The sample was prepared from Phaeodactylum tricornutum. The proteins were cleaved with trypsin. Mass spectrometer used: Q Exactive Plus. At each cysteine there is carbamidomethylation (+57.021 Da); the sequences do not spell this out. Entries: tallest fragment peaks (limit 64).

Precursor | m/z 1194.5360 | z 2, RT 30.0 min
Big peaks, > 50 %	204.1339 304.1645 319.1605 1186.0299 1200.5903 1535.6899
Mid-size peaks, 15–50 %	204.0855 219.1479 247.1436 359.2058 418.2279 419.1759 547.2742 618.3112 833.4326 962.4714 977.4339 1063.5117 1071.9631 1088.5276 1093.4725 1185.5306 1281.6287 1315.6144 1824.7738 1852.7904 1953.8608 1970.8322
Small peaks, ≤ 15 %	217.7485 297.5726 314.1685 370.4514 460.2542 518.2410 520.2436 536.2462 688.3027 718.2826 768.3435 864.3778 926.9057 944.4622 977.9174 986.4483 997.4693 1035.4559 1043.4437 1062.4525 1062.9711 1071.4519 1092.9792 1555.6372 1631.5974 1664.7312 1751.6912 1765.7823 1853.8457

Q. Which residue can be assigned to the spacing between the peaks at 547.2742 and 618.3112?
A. Between the peaks lies a gap of 71.0370, matching alanine (A), for which the residue mass is 71.0371.

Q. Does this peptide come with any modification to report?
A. No, there is none to report.

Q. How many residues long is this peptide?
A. 22 residues long.

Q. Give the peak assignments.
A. 204.1339 [y2], 219.1479 [a2], 247.1436 [b2], 304.1645 [b3], 319.1605 [y3], 418.2279 [y4], 419.1759 [internal-TSTE], 518.2410 [b5-18], 536.2462 [b5], 547.2742 [y5], 618.3112 [y6], 768.3435 [y14^2], 833.4326 [y8], 926.9057 [y17^2], 944.4622 [y9-18], 962.4714 [y9], 977.4339 [y18^2], 1035.4559 [b19^2], 1062.4525 [y20-18^2], 1062.9711 [y20-17^2], 1063.5117 [y10], 1071.4519 [y20^2], 1071.9631 [y20^2+i], 1092.9792 [b20^2], 1185.5306 [precursor-18^2], 1186.0299 [precursor-17^2], 1200.5903 [y11], 1315.6144 [y12], 1535.6899 [y14], 1555.6372 [b14], 1664.7312 [y15], 1765.7823 [y16], 1824.7738 [b17-17], 1852.7904 [y17], 1953.8608 [y18], 1970.8322 [b18]

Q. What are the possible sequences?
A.
#1 VFGMTSTEGYDHTESKAEVDGK, 99%

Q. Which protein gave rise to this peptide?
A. Flavodoxin-like domain-containing protein (PTTT1_LOCUS35102, A0A8J9X989), residues 154 to 175.

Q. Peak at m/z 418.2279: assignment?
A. The m/z 418.2279 peak is y4, meaning the last 4 residues (VDGK), charge 1+.

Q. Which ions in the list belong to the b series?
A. b2, b3, b5, b14, b18, b19 and b20.

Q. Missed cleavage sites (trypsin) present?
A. 1 found, after K16.